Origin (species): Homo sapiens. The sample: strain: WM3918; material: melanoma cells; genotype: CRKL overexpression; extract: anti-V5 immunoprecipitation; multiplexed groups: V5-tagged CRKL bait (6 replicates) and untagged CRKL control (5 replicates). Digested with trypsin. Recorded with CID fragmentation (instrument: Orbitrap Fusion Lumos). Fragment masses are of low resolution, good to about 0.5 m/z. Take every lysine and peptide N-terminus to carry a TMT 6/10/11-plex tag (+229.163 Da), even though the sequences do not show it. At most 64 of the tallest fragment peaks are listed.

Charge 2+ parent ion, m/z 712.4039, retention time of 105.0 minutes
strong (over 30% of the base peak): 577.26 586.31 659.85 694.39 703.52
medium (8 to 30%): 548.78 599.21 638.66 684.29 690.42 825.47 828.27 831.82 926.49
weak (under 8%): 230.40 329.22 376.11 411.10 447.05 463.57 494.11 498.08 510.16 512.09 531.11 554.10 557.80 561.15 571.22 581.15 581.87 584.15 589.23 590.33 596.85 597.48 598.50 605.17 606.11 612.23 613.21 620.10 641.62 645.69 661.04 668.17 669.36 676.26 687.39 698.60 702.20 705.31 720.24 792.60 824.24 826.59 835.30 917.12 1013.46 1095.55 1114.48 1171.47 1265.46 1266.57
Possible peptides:
  IQQILTSTGFS (confident, 99%)
Modified residues: only the fixed ones | Theoretical neutral mass: 1422.7921 Da | Error: +0.8 ppm | Share of listed intensity explained: 32% | Cleavages seen: 4 of 10 | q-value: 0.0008 | Protein match: Dimethyladenosine transferase (DIMT1, Q9UNQ2) | Protein positions: 276-286 | Taxon: Homo sapiens | Order not shown by the fragments: I1-T6, F10-S11
Ion assignments: 411.10 is y4; 498.08 is y5; 571.22 is a3; 599.21 is y6 or b3; 684.29 is a4; 694.39 is b4-H2O; 703.52 is prec-H2O++; 825.47 is b5 or y8; 926.49 is b6; 1013.46 is b7; 1114.48 is b8; 1171.47 is b9